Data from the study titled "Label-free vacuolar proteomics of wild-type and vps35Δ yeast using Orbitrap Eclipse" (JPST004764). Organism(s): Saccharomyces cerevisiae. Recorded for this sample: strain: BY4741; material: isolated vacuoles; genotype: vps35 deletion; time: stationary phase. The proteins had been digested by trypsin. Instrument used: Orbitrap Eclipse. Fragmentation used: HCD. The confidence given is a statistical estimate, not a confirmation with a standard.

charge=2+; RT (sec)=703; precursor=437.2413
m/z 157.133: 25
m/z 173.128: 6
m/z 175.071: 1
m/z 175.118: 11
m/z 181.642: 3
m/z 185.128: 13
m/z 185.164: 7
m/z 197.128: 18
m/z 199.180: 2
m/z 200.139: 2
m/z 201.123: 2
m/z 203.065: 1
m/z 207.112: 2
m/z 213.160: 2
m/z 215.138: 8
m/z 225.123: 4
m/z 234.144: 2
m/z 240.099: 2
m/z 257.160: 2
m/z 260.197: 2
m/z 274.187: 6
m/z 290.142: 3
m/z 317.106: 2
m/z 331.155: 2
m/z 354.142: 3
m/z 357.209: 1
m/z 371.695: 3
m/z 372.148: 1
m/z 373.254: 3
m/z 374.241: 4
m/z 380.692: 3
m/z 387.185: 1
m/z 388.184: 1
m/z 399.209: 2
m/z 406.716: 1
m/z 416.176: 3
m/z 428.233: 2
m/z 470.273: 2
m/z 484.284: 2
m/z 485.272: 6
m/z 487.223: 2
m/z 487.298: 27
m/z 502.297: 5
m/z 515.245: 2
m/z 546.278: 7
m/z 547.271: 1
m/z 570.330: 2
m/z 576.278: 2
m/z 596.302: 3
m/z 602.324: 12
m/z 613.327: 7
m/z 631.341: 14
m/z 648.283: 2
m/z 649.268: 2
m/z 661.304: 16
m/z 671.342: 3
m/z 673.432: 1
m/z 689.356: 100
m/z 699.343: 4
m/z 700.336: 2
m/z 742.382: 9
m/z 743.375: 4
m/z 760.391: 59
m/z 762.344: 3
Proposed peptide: LASDNVVR
Reliability: 0.99
Modifications: none | Precursor error: -4.0 ppm | Matched intensity: 64% | Bond coverage: 7 of 7 | Protein: Peroxisomal membrane protein PMP27 (PEX11, Q12462) | Protein positions: 82-89 | Taxon: Saccharomyces cerevisiae | Observed mass: 872.468 Da
Matched peaks:
ion	m/z
a2	157.13
SD-CO internal	175.07
y1	175.12
b2	185.13
SD internal	203.07
y2-NH3	257.16
y2	274.19
SDN internal	317.11
y7-H2O++	371.70
y3	373.25
b4	387.19
SDNV internal	416.18
precursor-H2O++	428.23
y4-NH3	470.27
y4	487.30
y5	602.32
y6-H2O	671.34
y6	689.36
y7-H2O	742.38
y7-NH3	743.38
y7	760.39